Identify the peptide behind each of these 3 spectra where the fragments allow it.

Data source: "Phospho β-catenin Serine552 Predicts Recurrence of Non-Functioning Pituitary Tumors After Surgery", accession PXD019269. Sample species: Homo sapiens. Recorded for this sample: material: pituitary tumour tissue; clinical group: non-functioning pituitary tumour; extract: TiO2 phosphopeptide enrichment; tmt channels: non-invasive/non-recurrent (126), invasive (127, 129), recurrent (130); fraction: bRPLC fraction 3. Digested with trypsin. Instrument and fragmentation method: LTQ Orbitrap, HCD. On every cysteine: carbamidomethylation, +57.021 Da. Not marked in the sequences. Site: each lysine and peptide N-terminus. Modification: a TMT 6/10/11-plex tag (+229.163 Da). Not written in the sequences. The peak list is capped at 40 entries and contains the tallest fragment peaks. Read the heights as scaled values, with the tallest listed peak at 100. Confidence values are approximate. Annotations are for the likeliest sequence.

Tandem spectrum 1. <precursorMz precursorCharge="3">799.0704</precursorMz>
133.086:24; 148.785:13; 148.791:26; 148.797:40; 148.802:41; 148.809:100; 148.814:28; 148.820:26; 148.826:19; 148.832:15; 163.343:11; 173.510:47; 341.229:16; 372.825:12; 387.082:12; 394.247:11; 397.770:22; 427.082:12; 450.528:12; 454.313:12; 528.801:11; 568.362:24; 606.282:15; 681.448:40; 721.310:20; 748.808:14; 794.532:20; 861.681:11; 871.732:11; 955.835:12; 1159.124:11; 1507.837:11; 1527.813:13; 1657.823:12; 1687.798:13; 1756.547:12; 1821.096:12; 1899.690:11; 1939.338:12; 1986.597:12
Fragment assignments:
606.282	y_5
721.310	y_6 +D
568.362	b_4
681.448	b_5 +I
794.532	b_6 +L
Best hit: APGIILLDEATS(+79.97)ALDTSNER
Estimated confidence: 60%
Close rivals: APGIILLDEAT(+79.97)SALDTSNER (30%)

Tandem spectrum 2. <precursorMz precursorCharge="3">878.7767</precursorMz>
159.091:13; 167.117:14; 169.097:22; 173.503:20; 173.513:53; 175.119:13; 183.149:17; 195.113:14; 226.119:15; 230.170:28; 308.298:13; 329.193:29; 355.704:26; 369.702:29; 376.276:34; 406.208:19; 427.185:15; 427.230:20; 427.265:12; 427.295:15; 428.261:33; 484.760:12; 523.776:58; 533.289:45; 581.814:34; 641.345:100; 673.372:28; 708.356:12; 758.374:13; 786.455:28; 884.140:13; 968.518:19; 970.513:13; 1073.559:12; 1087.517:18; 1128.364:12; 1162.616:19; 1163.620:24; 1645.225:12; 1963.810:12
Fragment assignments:
175.119	y_1 +R
329.193	y_3 +PG
428.261	y_4 +V
758.374	y_7 +SQD
968.518	y_9 +PL
484.760	y_9^2
533.289	y_10^2 +P
1162.616	y_11 +P
581.814	y_11^2
427.230	y_8-18^2
641.345	b_5-98
226.119	PAG internal
230.170	intact tag
1163.620	y_11+i
Best hit: GDGVT(+79.97)PPAGTAAPAPPPLSQDVPGR
Estimated confidence: 90%

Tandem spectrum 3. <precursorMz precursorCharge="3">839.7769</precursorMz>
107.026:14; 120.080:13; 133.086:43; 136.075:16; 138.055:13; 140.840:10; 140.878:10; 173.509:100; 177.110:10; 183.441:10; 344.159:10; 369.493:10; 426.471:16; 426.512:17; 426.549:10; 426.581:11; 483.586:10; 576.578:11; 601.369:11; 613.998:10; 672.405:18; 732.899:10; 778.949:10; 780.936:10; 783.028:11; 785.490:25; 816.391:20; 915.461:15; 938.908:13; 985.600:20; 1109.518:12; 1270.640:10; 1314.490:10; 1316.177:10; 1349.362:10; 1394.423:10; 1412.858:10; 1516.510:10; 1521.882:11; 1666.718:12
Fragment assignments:
601.369	y_5
672.405	y_6 +A
785.490	y_7 +L
985.600	y_9 +TV
816.391	b_5
915.461	b_6 +V
Best hit: VQDDEVGDGTTSVTVLAAELLR
Estimated confidence: 90%